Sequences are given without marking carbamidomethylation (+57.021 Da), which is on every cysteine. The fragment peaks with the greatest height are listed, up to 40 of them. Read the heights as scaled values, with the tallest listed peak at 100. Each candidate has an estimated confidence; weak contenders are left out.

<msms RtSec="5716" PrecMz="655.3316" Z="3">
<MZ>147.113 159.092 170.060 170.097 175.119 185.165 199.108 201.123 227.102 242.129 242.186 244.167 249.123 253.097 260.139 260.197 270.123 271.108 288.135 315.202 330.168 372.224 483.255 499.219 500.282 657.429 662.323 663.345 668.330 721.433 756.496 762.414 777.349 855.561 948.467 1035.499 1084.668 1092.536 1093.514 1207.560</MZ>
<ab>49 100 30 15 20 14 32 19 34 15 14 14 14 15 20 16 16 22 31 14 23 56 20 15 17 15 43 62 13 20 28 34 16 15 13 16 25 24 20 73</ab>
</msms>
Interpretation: WTIDLKN[Deamidated]GSGEVYQGPAK, 90%
PTMs: deamidation on N7
Chemical formula: C88H134N22O29
Precursor mass error: +2.2 ppm
Explained intensity: 57%
Species: Rattus norvegicus
Annotation: y1 = 147.113 | Imm-W = 159.092 | y2-NH3 = 201.123 | y5-NH3(2+) = 242.129 | int(LK) = 242.186 | a2 = 260.139 | b2-H2O = 270.123 | b2 = 288.135 | y3 = 315.202 | int(TID) = 330.168 | y4 = 372.224 | y5-NH3 = 483.255 | y5 = 500.282 | y6 = 663.345 | y13(2+) = 668.330 | y7 = 762.414 | y11 = 1092.536 | y12 = 1207.560

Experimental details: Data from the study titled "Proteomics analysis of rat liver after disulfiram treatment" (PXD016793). The sample under study is from Rattus norvegicus. Sample details: strain: Sprague-Dawley; material: liver; treatment: none (standard diet alone); dose: 0 mg/kg body weight; medium: standard diet; time: 12 weeks. The digesting enzyme was trypsin. Peptides were fragmented with HCD and the spectra were recorded on Q Exactive.